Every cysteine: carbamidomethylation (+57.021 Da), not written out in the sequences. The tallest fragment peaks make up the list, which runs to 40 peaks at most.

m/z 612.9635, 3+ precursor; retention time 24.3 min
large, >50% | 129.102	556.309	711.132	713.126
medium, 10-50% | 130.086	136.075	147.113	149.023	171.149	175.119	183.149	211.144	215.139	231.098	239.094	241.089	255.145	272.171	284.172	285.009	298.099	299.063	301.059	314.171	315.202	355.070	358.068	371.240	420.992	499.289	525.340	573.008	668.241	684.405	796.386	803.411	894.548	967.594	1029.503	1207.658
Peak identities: y1 (147.113), y5 (499.289), y6 (556.309), y7 (684.405), y9 (894.548), y1-H2O (129.102), y1-NH3 (130.086)
Shortlist:
1) CPHCSEATPIKGPPTGK | good, 90%
Mods: only the fixed ones; Monoisotopic mass: 1835.8658 Da; Share of listed intensity explained: 29%; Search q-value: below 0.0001; Precursor neutral mass: 1835.869 Da; Order taken from the database: C1-T8, P9-I10, P13-G16

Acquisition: Organism(s): Schistosoma mansoni. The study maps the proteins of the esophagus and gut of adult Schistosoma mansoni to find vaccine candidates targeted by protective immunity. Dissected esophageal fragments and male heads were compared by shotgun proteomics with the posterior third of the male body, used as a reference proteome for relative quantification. Protease: trypsin.